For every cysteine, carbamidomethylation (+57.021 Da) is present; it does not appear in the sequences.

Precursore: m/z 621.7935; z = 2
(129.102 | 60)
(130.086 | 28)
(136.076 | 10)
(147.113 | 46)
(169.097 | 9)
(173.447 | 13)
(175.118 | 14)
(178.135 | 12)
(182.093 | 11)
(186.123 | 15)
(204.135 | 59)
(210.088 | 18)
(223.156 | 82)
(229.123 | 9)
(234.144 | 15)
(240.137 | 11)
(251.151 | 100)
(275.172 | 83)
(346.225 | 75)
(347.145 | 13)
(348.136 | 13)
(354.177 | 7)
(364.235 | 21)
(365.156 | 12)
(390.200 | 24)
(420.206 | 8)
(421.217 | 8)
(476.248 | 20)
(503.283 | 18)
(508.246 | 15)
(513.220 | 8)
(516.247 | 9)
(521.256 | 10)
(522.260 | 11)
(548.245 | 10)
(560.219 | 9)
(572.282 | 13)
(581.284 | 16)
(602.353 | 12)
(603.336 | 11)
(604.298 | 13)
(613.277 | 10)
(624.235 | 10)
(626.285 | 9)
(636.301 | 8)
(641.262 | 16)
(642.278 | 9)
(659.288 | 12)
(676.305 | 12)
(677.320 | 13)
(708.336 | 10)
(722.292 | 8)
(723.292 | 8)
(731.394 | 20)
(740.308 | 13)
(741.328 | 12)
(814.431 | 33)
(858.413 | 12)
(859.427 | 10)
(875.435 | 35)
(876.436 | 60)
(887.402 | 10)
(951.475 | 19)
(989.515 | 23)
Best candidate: [Acetyl]-ANHM[Oxidation]EVLDAGK
Confidence in the match: 85%
Next best: none
Modifications: acetylation on the N-terminus and oxidation on M4
Mass error: +1.1 ppm
Bonds covered: 9 of 10
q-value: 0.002
Measured neutral mass: 1241.572 Da
Order taken from the database: A1-N2
What each peak is:
129.102 y_1-H2O
130.086 y_1-NH3
147.113 y_1
186.123 y_2-H2O
204.135 y_2
210.088 b_2-H2O
275.172 y_3
347.145 b_3-H2O
348.136 b_3-NH3
365.156 b_3
390.200 y_4
476.248 y_9-CH4SO^2
503.283 y_5
508.246 y_9^2
602.353 y_6
613.277 precursor-NH3^2
676.305 b_6-CH4SO
722.292 b_6-H2O
731.394 y_7
740.308 b_6
814.431 y_8-CH4SO

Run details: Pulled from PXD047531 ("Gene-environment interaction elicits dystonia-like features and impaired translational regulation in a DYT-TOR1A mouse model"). The sample under study is from Mus musculus. Conditions of this sample: material: cerebral cortex; treatment: naive (no nerve injury); fraction: 5. Cleaved with trypsin. Recorded with HCD fragmentation (instrument: Orbitrap Fusion).